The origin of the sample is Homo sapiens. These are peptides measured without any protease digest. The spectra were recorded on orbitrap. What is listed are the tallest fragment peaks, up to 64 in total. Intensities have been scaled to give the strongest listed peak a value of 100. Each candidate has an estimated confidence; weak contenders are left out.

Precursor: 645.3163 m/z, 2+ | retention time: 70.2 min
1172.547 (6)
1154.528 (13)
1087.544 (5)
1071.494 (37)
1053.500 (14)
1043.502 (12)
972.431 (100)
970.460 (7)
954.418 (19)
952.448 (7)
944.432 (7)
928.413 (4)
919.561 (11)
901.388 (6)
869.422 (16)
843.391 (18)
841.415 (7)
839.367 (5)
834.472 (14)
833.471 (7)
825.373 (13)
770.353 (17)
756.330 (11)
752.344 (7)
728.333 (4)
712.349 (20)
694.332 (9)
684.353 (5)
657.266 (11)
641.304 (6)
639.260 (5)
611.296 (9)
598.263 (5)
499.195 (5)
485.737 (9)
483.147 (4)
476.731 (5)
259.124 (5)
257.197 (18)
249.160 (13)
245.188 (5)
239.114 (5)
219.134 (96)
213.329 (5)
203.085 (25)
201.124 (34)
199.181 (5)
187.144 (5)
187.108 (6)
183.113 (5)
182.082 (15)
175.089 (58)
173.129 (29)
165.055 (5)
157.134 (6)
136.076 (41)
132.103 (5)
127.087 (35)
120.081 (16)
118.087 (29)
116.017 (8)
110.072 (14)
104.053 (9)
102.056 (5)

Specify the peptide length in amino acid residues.
The peptide has 12 residues.

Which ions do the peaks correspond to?
  118.087 y_1
  219.134 y_2
  1087.544 y_10
  203.085 b_2
  611.296 b_6
  712.349 b_7
  843.391 b_8
  972.431 b_9
  1071.494 b_10
  1172.547 b_11
  201.124 y_2-18
  694.332 b_7-18
  825.373 b_8-18
  954.418 b_9-18
  1053.500 b_10-18
  1154.528 b_11-18
  175.089 a_2
  684.353 a_7
  944.432 a_9
  1043.502 a_10
  239.114 internal TH
  499.195 internal HTME
  102.056 immonium E
  104.053 immonium M
  110.072 immonium H

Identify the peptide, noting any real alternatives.
AMLGTHTMEVTV
How sure: 99%

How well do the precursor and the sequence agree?
m/z (calc) = 645.3150; error = +1.9 ppm.